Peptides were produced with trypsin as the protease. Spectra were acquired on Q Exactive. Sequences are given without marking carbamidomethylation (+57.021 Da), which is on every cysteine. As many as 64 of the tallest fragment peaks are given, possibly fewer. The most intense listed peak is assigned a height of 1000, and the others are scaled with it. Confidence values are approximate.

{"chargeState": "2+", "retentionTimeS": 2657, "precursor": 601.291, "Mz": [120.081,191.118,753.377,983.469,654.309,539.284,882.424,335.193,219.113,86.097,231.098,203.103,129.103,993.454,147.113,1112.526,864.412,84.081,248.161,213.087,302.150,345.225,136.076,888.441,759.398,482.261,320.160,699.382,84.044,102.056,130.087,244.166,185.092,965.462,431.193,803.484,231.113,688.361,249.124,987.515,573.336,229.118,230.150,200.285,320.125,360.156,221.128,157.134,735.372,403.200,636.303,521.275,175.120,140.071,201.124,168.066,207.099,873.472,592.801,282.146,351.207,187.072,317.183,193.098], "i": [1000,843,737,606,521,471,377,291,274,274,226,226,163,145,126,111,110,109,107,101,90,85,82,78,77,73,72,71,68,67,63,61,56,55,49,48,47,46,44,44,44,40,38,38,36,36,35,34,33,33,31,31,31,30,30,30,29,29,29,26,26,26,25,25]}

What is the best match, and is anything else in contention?
* AFTEVN(+0.98)GFSTK	0.99

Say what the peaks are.
84.044: imm. E-18; 84.081: imm. K-17; 102.056: imm. E; 120.081: imm. F; 129.103: y1-18; 130.087: y1-17; 147.113: y1; 191.118: a2; 201.124: int(EV-28); 203.103: int(TE-28); 213.087: int(TE-18); 219.113: b2; 221.128: int(FT-28); 229.118: int(EV); 230.150: y2-18; 231.098: int(TE); 231.113: int(FT-18); 248.161: y2; 249.124: int(FT); 302.150: b3-18; 317.183: y3-18; 320.125: int(N(+0.98)GF); 320.160: b3; 335.193: y3; 431.193: b4-18; 482.261: y4; 521.275: y5-18; 539.284: y5; 636.303: y6-18; 654.309: y6; 735.372: y7-18; 753.377: y7; 864.412: y8-18; 882.424: y8; 965.462: y9-18; 983.469: y9; 1112.526: y10-18

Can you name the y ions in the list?
y1, y2, y3, y4, y5, y6, y7, y8 and y9.

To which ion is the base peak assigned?
You are looking at imm. F at m/z 120.081, which corresponds to the immonium ion of phenylalanine.